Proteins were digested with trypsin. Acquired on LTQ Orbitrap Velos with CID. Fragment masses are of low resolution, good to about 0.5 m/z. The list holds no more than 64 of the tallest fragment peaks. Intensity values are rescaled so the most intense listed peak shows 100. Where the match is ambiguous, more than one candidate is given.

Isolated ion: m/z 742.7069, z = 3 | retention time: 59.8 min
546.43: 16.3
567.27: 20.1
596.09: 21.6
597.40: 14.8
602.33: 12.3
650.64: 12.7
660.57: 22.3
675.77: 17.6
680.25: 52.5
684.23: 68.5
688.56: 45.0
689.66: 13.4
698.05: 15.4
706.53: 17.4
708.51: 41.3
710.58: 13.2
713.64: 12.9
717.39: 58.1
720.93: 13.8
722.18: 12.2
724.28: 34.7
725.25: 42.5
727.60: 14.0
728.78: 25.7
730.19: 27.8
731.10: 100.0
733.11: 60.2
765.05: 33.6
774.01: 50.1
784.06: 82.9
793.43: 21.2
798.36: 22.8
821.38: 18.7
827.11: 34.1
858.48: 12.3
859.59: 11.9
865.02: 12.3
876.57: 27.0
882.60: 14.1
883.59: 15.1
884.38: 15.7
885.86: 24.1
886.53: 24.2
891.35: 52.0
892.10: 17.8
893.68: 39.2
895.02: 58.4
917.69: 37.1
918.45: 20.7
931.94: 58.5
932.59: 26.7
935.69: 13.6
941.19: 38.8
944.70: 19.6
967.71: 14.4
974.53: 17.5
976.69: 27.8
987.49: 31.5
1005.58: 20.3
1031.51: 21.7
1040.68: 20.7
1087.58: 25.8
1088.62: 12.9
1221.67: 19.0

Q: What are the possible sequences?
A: [Gln->pyro-Glu]-QVQVEIIGHSFEDTNTVAQK
Estimated probability: 99%

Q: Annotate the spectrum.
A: y(5) 546.43, b(5) 567.27, b(12)^2 675.77, b(6) 680.25, y(12)^2 688.56, y(13)^2 717.39, y(14)^2 774.01, b(14)^2 784.06, b(7) 793.43, y(8) 876.57, b(16)^2 891.35, y(16)^2 895.02, b(17)^2 941.19, y(17)^2 944.70, b(18)^2 976.69, b(9) 987.49, y(9) 1005.58, b(19)^2 1040.68, b(11) 1221.67

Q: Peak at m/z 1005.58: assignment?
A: Ion: y(9). m/z: 1005.58. Corresponds to the last 9 residues (EDTNTVAQK), charge 1+.

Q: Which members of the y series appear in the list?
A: y5, y8, y9, y12, y13, y14, y16 and y17.